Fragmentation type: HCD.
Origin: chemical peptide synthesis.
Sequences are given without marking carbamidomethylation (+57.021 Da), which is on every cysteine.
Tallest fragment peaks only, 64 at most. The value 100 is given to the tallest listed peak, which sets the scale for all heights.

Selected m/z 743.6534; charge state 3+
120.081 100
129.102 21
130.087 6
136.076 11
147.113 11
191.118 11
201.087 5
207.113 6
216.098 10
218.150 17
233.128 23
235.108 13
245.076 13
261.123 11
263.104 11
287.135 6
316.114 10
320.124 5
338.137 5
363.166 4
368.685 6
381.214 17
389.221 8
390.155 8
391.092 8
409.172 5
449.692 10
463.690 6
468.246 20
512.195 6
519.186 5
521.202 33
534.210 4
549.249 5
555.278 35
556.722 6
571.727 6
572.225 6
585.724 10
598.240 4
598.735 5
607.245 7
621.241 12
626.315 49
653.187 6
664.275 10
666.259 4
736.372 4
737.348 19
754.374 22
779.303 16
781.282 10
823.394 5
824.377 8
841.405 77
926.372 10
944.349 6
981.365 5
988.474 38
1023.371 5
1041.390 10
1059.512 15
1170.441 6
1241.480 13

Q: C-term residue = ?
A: K (lysine).

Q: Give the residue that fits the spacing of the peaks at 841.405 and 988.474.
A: For a gap of 147.069, the match is phenylalanine (F), with residue mass 147.068.

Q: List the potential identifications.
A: PYKCDDFDEAFSQASSYAK [almost certain, 99%]

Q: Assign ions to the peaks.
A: [(120.081, "imm(F)"), (129.102, "y1-H2O"), (130.087, "y1-NH3"), (136.076, "imm(Y)"), (147.113, "y1"), (201.087, "int. EA"), (207.113, "int. FS-CO"), (216.098, "int. SQ"), (218.150, "y2"), (233.128, "a2"), (235.108, "int. FS"), (245.076, "int. DE"), (261.123, "b2"), (263.104, "int. DF"), (287.135, "int. SQA"), (316.114, "int. DEA"), (320.124, "int. SSY-H2O"), (338.137, "int. SSY"), (363.166, "int. FSQ"), (368.685, "y7-H2O^2"), (381.214, "y3"), (389.221, "b3"), (390.155, "b6^2"), (391.092, "int. CDD"), (409.172, "int. ASSY"), (463.690, "b7^2"), (468.246, "y4"), (512.195, "b8-H2O^2"), (519.186, "int. KCDD"), (521.202, "b8^2"), (549.249, "b4"), (555.278, "y5"), (585.724, "b9^2"), (621.241, "b10^2"), (626.315, "y6"), (664.275, "b5"), (737.348, "y7-NH3"), (754.374, "y7"), (779.303, "b6"), (823.394, "y8-H2O"), (824.377, "y8-NH3"), (841.405, "y8"), (926.372, "b7"), (988.474, "y9"), (1041.390, "b8"), (1059.512, "y10"), (1170.441, "b9"), (1241.480, "b10")]

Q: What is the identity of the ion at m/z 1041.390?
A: The peak at m/z 1041.390 is the ion b8, which here means the first 8 residues (PYKCDDFD), charge 1+.

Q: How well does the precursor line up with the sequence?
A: Theory gives m/z 743.6529; the error is then +0.7 ppm.